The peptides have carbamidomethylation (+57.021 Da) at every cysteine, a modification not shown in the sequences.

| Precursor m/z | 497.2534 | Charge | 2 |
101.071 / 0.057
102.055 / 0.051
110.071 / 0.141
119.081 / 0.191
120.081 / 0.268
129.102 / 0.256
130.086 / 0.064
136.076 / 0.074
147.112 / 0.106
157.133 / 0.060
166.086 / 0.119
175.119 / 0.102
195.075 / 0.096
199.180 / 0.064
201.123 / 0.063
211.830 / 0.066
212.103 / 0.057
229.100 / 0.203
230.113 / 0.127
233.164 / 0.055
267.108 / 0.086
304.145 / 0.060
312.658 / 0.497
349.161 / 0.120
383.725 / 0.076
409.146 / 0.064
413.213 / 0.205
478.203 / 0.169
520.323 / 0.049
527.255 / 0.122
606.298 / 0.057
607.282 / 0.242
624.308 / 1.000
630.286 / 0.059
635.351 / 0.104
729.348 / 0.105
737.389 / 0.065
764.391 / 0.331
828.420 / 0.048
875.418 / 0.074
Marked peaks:
- 764.391: y6
- 120.081: imm. F
- 230.113: b2
- 166.086: y1
- 729.348: b6
- 635.351: y5
- 875.418: y7-NH3
- 630.286: b5
- 212.103: b2-H2O
- 101.071: imm. Q
- 102.055: imm. E
- 520.323: y4
- 828.420: b7
Best candidate: TQEDRVVF
Posterior probability: 99%
Other possibilities: -
Modifications: none
Elemental formula: C43H68N12O15
Calculated mass: 992.4927 Da
Intensity explained: 25%
Source protein: Cholesterol transporter ABCA5 (Abca5, Q8K448)
Location: 1635-1642
Stretches of unproven order: T1-Q2

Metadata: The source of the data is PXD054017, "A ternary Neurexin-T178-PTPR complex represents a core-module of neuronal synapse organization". Species in the dataset: Mus musculus and Rattus norvegicus. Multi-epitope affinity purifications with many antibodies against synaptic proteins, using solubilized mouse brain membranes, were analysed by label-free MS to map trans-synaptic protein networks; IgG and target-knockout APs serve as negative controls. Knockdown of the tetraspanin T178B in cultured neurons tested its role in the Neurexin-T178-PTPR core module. Sample details: material: brain membrane fraction; treatment: none (input membranes); method: Q Exactive HF-X, HCD top25. The proteins were cleaved with trypsin. Fragmented using HCD.